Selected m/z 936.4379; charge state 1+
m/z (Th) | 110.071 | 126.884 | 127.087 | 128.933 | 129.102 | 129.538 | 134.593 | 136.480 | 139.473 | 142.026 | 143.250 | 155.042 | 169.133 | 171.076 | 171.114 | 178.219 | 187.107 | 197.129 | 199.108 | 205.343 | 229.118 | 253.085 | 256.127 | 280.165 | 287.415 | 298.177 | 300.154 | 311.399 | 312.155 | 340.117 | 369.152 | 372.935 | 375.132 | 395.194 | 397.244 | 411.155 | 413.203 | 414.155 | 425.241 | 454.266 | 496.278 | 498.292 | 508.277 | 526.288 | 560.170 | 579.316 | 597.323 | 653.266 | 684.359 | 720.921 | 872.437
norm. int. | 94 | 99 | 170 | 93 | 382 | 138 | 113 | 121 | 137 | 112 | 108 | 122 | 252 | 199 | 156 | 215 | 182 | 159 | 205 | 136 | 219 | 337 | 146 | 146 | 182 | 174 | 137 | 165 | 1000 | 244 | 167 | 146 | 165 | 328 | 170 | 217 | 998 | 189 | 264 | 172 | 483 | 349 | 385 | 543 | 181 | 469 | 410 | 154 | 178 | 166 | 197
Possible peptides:
1. TPVDLASSM(+15.99) (confident, 99%)
Modified residues: oxidation on M9; Error: +3.9 ppm; Bonds covered: 6 of 8; From protein: AF4/FMR2 family member 4 (AFF4, Q9UHB7); Species: Homo sapiens; Order not fixed by the main ion series: T1-P2, S8-M9
Interpreted peaks:
- a2, 171.114
- b2, 199.108
- y2, 253.085
- b3, 298.177
- internal DLA, 300.154
- internal PVD, 312.155
- y3, 340.117
- b4-18, 395.194
- y4, 411.155
- b4, 413.203
- internal PVDL, 425.241
- internal PVDLA, 496.278
- a5, 498.292
- b5-18, 508.277
- b5, 526.288
- b6-18, 579.316
- b6, 597.323
- b7, 684.359
- p-64, 872.437

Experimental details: Species: Homo sapiens. The peptides were not produced by a protease digestion step. Measured on Orbitrap Fusion Lumos (HCD).